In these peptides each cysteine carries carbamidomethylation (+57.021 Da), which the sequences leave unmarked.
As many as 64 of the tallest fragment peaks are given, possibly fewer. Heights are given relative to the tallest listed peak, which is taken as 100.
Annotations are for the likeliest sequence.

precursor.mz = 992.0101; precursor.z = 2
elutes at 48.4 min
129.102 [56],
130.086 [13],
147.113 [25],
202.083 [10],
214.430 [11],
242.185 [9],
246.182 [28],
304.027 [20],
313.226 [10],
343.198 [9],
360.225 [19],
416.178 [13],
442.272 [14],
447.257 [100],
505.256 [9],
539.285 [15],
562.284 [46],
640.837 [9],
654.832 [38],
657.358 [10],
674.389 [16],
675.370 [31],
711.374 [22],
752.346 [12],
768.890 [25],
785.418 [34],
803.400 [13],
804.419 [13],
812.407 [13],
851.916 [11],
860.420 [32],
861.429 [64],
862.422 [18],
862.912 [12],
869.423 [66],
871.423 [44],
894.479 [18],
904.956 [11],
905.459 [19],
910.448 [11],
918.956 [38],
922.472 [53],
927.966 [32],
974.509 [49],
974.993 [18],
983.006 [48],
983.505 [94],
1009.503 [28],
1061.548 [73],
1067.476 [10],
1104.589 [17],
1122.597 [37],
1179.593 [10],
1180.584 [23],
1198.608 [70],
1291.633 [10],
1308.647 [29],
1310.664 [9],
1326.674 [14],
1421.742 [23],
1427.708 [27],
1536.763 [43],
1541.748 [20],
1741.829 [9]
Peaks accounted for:
147.113	y1
246.182	y2
360.225	y3
447.257	y4
562.284	y5
675.370	y6
804.419	y7
861.429	y8
974.509	y9
1061.548	y10
1198.608	y11
1326.674	y12
1427.708	y13
1541.748	y14
1741.829	y16
871.423	y16^2
927.966	y17^2
242.185	b2
313.226	b3
442.272	b4
657.358	b6
785.418	b7
922.472	b8
1009.503	b9
505.256	b9^2
1122.597	b10
1179.593	b11
1308.647	b12
654.832	b12^2
1421.742	b13
711.374	b13^2
1536.763	b14
768.890	b14^2
812.407	b15^2
869.423	b16^2
918.956	b17^2
129.102	y1-18
130.086	y1-17
343.198	y3-17
1180.584	y11-18
862.422	y16-18^2
862.912	y16-17^2
539.285	b5-17
905.459	b8-17
1104.589	b10-18
1291.633	b12-17
803.400	b15-18^2
860.420	b16-18^2
910.448	b17-17^2
894.479	a8
983.006	prec-18^2
983.505	prec-17^2
202.083	int(SN)
416.178	int(AENT)
Proposed peptides:
* KLAENTQHSLGEIDSNVK | 99%
PTMs: none
Formula: C83H139N25O31
Monoisotopic mass: 1982.0069 Da
Bonds covered: 17 of 17
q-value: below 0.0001
Order not fixed by the main ion series: none

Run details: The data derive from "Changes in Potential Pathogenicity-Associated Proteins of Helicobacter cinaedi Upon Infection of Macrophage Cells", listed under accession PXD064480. Source species: Helicobacter cinaedi CCUG 18818 = ATCC BAA-847. Sample conditions: strain: ATCC BAA-847. The digestion used trypsin. Data were collected on Q Exactive HF.